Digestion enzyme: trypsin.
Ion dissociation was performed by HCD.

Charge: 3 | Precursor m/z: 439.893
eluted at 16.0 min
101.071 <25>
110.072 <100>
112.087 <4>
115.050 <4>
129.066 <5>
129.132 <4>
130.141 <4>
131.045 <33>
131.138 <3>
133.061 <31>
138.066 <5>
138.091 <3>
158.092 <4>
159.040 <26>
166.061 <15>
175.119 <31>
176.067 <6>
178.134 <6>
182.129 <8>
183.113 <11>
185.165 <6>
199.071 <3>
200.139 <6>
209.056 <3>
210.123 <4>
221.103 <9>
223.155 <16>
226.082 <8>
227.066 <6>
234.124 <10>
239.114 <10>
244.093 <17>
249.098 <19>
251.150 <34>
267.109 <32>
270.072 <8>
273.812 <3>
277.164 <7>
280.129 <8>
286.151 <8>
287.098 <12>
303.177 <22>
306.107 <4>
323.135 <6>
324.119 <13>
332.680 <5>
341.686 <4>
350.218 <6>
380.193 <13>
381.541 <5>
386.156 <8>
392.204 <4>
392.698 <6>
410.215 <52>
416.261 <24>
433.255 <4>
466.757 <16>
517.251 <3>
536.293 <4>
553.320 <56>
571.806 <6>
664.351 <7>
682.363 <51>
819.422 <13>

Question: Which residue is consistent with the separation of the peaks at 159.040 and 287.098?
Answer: They sit 128.058 apart, and that matches glutamine (Q) (residue mass 128.059).

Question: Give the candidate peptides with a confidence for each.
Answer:
1. (+43.01)-DQVLHEHIQR: 0.99

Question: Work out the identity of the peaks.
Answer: 175.119 [y_1], 303.177 [y_2], 416.261 [y_3], 553.320 [y_4], 277.164 [y_4^2+], 682.363 [y_5], 341.686 [y_5^2+], 819.422 [y_6], 410.215 [y_6^2+], 466.757 [y_7^2+], 159.040 [b_1], 287.098 [b_2], 158.092 [y_1-NH3], 286.151 [y_2-NH3], 536.293 [y_4-NH3], 664.351 [y_5-H2O], 332.680 [y_5-H2O^2+], 571.806 [y_9-NH3^2+], 270.072 [b_2-NH3], 131.045 [a_1], 223.155 [int(LH-CO)], 239.114 [int(HE-CO)], 249.098 [int(HE-H2O)], 251.150 [int(LH)], 267.109 [int(HE)], 350.218 [int(VLH)], 380.193 [int(LHE)], 517.251 [int(LHEH)], 101.071 [Q immonium], 110.072 [H immonium], 112.087 [R-NH3 immonium]